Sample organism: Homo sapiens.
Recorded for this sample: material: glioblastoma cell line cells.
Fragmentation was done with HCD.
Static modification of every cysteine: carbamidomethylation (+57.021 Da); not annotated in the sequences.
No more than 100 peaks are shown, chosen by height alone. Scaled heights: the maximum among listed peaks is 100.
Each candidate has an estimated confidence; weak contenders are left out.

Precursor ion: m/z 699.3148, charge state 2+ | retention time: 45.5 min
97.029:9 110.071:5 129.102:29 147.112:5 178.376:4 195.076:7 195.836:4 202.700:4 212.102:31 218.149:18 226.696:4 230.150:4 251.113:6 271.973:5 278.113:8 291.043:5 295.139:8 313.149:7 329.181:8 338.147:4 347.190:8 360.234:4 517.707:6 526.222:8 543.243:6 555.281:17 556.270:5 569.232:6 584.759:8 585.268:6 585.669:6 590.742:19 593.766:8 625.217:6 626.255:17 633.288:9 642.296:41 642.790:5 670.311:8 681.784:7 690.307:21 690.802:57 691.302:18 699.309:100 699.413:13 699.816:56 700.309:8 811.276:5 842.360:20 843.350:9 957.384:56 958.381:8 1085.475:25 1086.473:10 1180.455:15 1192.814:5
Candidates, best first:
- NPTKDGDDAHEAK, 99%
Modified residues: none; Formula: C56H88N18O24; Mass error: -4.9 ppm; Order not shown by the fragments: G6-D7, A9-H10
Fragment annotation:
ion	m/z
H immonium	110.071
y1-18	129.102
y1	147.112
b2-17	195.076
b2	212.102
y2	218.149
int TK	230.150
b3-18	295.139
b3	313.149
y3-18	329.181
y3	347.190
b10-17(2+)	517.707
b10(2+)	526.222
y10(2+)	543.243
y5	555.281
b5	556.270
y11-18(2+)	584.759
b11(2+)	590.742
y11(2+)	593.766
b12(2+)	626.255
y12-18(2+)	633.288
y12(2+)	642.296
y6	670.311
precursor-18(2+)	690.307
precursor-17(2+)	690.802
precursor-17(2+) iso1	691.302
precursor(2+)	699.309
precursor(2+) iso1	699.816
y8	842.360
b8	843.350
y9	957.384
y9 iso1	958.381
y10	1085.475
y10 iso1	1086.473